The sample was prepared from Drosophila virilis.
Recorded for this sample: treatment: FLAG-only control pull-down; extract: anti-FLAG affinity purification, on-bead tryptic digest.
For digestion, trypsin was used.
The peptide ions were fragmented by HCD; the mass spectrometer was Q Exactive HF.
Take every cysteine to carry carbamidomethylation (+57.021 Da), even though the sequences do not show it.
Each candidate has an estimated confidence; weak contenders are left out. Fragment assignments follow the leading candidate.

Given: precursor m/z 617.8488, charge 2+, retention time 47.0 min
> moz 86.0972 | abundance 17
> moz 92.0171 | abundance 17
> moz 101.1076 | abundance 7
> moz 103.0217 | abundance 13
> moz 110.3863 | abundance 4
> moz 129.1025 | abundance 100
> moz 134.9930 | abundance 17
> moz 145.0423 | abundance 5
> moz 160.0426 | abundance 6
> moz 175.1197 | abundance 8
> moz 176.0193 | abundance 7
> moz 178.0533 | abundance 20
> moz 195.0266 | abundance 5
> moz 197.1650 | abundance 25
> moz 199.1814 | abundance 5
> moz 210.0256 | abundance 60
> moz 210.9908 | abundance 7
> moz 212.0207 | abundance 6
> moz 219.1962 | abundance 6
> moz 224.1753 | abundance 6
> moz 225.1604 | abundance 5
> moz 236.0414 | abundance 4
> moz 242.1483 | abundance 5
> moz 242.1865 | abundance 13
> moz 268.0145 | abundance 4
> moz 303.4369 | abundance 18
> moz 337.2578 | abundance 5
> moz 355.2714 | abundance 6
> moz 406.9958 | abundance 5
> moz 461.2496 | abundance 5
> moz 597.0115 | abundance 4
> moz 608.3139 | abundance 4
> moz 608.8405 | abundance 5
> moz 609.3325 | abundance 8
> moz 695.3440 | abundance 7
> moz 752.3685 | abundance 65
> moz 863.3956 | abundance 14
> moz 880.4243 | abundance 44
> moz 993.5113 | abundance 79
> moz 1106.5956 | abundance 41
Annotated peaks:
y_9: 993.51
y_7: 752.37
y_8: 880.42
y_10: 1106.60
imm. L/I: 86.10
y_8-NH3: 863.40
b_2: 242.19
y_1: 175.12
parent-NH3^2: 609.33
a_1: 101.11
y_6: 695.34
b_3: 355.27
b_2-H2O: 224.18
parent-H2O^2: 608.84
b_2-NH3: 225.16
b_3-H2O: 337.26
y_4: 461.25
LQ internal: 242.15
y_5: 608.31
Matches:
- KLLQGSFQASR	0.99
PTMs: none; Monoisotopic mass: 1233.6830 Da; Mass error: +0.1 ppm; Bonds covered: 8 of 10; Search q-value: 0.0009; Protein: Exosome complex exonuclease RRP44 (Dvir\GJ23805, B4LXN5); Residues: 249-259; Observed mass: 1233.683 Da; Stretches of unproven order: Q8-S10